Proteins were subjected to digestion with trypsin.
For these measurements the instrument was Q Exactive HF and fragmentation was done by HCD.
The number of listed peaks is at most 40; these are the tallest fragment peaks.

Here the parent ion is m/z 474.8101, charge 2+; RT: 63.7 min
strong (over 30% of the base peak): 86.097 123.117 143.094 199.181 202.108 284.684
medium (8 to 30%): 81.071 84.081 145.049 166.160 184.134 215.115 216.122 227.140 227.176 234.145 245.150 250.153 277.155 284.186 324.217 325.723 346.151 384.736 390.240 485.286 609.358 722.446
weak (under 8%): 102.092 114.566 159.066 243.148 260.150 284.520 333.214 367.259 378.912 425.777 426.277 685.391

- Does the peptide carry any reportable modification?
  The answer is no.

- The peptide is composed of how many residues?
  Its length is 8 residues.

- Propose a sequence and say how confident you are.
  LLIYLVSK, probability 0.95

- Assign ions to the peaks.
  84.081 imm. K-NH3 | 86.097 imm. L/I | 199.181 a2 | 227.176 b2 | 234.145 y2 | 333.214 y3 | 609.358 y5 | 722.446 y6